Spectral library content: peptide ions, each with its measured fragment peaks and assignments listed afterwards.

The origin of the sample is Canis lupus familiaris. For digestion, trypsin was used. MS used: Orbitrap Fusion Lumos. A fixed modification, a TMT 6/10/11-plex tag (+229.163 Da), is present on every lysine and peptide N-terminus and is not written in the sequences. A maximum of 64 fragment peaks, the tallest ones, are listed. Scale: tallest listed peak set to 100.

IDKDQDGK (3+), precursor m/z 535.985
110.0709 = 6 | 173.1494 = 13 | 175.1188 = 10 | 186.1527 = 7 | 225.0858 = 7 | 230.1582 = 6 | 230.1699 = 93 [intact tag] | 235.0363 = 5 | 248.0786 = 5 | 248.1806 = 11 |
273.2118 = 9 | 298.0228 = 5 | 299.0623 = 9 | 307.9721 = 6 | 315.2581 = 7 [a1] | 330.2707 = 5 | 342.5348 = 5 | 343.2552 = 8 [b1] | 347.3148 = 5 | 350.1950 = 8 |
351.7306 = 11 | 366.8110 = 5 | 376.2756 = 22 [y1] | 422.6049 = 5 | 433.2969 = 55 [y2] | 451.1189 = 5 | 458.2820 = 30 [b2] | 468.2713 = 6 | 473.3292 = 25 | 502.8278 = 15 |
504.2720 = 100 | 513.2786 = 6 | 518.2979 = 8 | 529.9753 = 6 | 548.3248 = 11 [y3] | 598.1890 = 15 | 659.3571 = 9 [y4-NH3] | 670.7003 = 6 | 676.3833 = 21 [y4] | 722.3945 = 11 |
724.4117 = 21 | 773.4387 = 6 | 776.4470 = 9 | 853.4250 = 7 | 886.5410 = 31 | 912.3853 = 7 | 930.5674 = 36 [b4] | 951.4921 = 42 | 993.5520 = 7 | 1018.5322 = 8 |
1070.3024 = 8 | 1070.5089 = 64 | 1148.6666 = 22 [y6] | 1173.6522 = 45 [b6] | 1248.6816 = 8 | 1263.6986 = 20 [y7] | 1279.6835 = 11 | 1291.6873 = 13 | 1295.7135 = 24 | 1297.7054 = 32 |
1376.7828 = 17 | 1433.8049 = 20 | 1448.8180 = 68 | 1588.9231 = 24
Chance of being right: 0.99

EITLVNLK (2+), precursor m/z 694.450
104.4218 = 3 | 105.4237 = 3 | 110.5285 = 3 | 114.8841 = 4 | 117.7637 = 4 | 122.6692 = 4 | 123.6795 = 4 | 139.4691 = 5 | 141.5672 = 4 | 147.9729 = 88 |
156.0548 = 5 | 165.7458 = 5 | 166.9649 = 22 | 173.1491 = 8 | 175.1188 = 10 | 230.1700 = 100 [intact tag] | 242.5149 = 6 | 248.1798 = 7 | 252.2132 = 6 | 282.2416 = 6 |
290.0608 = 5 | 331.2173 = 18 [a1] | 359.2130 = 41 [b1] | 372.1935 = 6 | 376.2758 = 93 [y1] | 440.8542 = 6 | 444.3023 = 13 [a2] | 472.2971 = 37 [b2] | 489.3598 = 30 [y2] | 492.2596 = 6 |
499.3430 = 7 | 527.7761 = 12 | 563.7819 = 6 | 573.3450 = 41 [b3] | 586.3759 = 8 [y3-NH3] | 603.4028 = 32 [y3] | 622.4352 = 6 | 632.3365 = 6 | 658.4348 = 11 [a4] | 666.5581 = 6 |
668.4189 = 11 [b4-H2O] | 672.4396 = 10 | 685.9387 = 14 [precursor-NH3 2+] | 686.4292 = 49 [b4] | 702.4709 = 29 [y4] | 785.4973 = 33 [b5] | 815.5587 = 17 [y5] | 899.5422 = 28 [b6] | 916.6036 = 24 [y6] | 945.6897 = 6 |
1012.6219 = 13 [b7] | 1029.6869 = 27 [y7] | 1140.6987 = 6 | 1158.7306 = 15 | 1212.7388 = 6 | 1229.7711 = 18 | 1232.7767 = 41
Chance of being right: 0.99

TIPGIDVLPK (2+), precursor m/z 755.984
103.8160 = 2 | 104.4727 = 2 | 112.5988 = 2 | 134.6549 = 2 | 158.0451 = 3 | 161.5236 = 3 | 173.1495 = 5 | 230.1697 = 31 [intact tag] | 231.0608 = 10 | 263.6664 = 3 |
268.1649 = 4 [internal IPG] | 273.0714 = 11 | 287.1917 = 7 | 303.2232 = 11 [a1] | 309.0981 = 4 | 311.3622 = 3 | 331.2177 = 61 [b1] | 342.0936 = 3 | 360.4071 = 4 | 365.1807 = 4 |
370.0901 = 4 | 372.2808 = 5 | 376.2758 = 14 [y1] | 383.1923 = 15 [internal PGID] | 388.0983 = 38 | 400.2757 = 4 | 416.3069 = 19 [a2] | 426.2913 = 9 [b2-H2O] | 444.3022 = 50 [b2] | 454.2648 = 5 |
455.1782 = 4 | 473.1880 = 23 | 473.3287 = 100 [y2] | 482.2614 = 13 [internal PGIDV] | 483.1714 = 4 | 501.1830 = 37 | 567.3499 = 4 | 572.2215 = 10 | 586.4135 = 14 [y3] | 595.3437 = 5 [internal PGIDVL] |
595.7267 = 4 | 598.3752 = 4 [b4] | 683.4622 = 5 | 685.4825 = 11 [y4] | 826.4885 = 28 [b6] | 925.5575 = 14 [b7] | 1038.6400 = 13 [b8] | 1067.6665 = 32 [y8] | 1180.7549 = 4 [y9] | 1356.8494 = 8
Chance of being right: 0.99

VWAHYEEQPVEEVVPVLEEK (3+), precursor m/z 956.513
103.5097 = 4 | 115.0463 = 5 | 117.3429 = 6 | 121.2907 = 5 | 137.3181 = 6 | 163.7236 = 7 | 165.0343 = 6 | 169.1334 = 17 [internal PV-CO] | 197.1281 = 22 [internal PV] | 198.0395 = 6 |
198.8411 = 7 | 206.4826 = 7 | 230.1701 = 8 [intact tag] | 326.1709 = 20 [internal PVE] | 329.2394 = 9 [b1] | 376.2753 = 34 [y1] | 427.2262 = 8 | 443.7427 = 13 [b5 2+] | 455.2136 = 22 [internal PVEE] | 505.3191 = 22 [y2] |
515.3193 = 15 [b2] | 572.7853 = 25 [b7 2+] | 586.3547 = 42 [b3] | 622.8215 = 11 | 627.8028 = 16 [b8-H2O 2+] | 634.3586 = 19 [y3] | 685.3416 = 9 [b9 2+] | 695.4198 = 18 [a4] | 706.4871 = 8 | 723.4144 = 52 [b4] |
725.9475 = 8 | 747.4450 = 23 [y4] | 863.9170 = 11 [b12 2+] | 886.4760 = 13 [b5] | 943.5656 = 100 [y6] | 1015.5187 = 54 [b6] | 1029.1632 = 8 | 1042.6384 = 12 [y7] | 1074.5475 = 8 | 1094.6951 = 8 |
1144.5577 = 18 [b7] | 1176.4641 = 8 | 1272.6217 = 99 [b8] | 1325.6849 = 8 | 1597.7887 = 10 [b11] | 1884.2812 = 9
Chance of being right: 0.99